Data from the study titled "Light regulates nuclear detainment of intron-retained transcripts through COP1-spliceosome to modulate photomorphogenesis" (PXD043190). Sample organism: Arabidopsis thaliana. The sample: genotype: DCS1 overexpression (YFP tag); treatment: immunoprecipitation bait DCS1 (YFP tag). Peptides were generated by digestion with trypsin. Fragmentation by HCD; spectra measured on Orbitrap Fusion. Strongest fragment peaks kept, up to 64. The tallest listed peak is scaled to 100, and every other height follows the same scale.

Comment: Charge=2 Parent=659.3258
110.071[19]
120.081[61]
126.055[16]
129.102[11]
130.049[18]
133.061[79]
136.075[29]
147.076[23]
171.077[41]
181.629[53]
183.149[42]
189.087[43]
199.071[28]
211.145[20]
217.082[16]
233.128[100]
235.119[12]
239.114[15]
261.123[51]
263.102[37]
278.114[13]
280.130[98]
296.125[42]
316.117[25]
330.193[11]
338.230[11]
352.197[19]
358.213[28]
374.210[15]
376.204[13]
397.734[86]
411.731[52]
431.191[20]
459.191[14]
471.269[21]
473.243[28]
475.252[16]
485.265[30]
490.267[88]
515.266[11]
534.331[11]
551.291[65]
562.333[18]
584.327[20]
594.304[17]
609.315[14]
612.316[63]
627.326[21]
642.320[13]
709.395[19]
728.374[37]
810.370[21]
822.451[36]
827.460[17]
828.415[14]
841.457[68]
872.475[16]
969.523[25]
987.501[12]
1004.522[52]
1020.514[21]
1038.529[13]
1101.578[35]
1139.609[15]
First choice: ESPYLTHPIFN
ID confidence: high
Calculated mass: 1316.6401 Da | Precursor error: -2.3 ppm | Intensity explained: 64% | Bond coverage: 8 of 10 | Measured neutral mass: 1316.637 Da | Specificity: one end was not made by the enzyme | Order not fixed by the main ion series: E1-S2, P8-I9
Peak identities: 110.071 -> immonium H, 120.081 -> immonium F, 133.061 -> y1, 136.075 -> immonium Y, 183.149 -> internal-PI-CO, 189.087 -> a2, 199.071 -> b2-H2O, 211.145 -> internal-PI, 217.082 -> b2, 233.128 -> internal-PY-CO, 235.119 -> internal-HP, 239.114 -> internal-TH, 261.123 -> internal-PY, 263.102 -> y2-NH3, 280.130 -> y2, 296.125 -> b3-H2O, 352.197 -> internal-LTH, 358.213 -> internal-PIF, 374.210 -> internal-PYL, 459.191 -> b4-H2O, 473.243 -> y4-NH3, 475.252 -> internal-PYLT, 490.267 -> y4, 551.291 -> y9^2+, 612.316 -> internal-PYLTH, 627.326 -> y5, 728.374 -> y6, 841.457 -> y7, 987.501 -> y8-NH3, 1004.522 -> y8, 1020.514 -> b9-H2O, 1038.529 -> b9, 1101.578 -> y9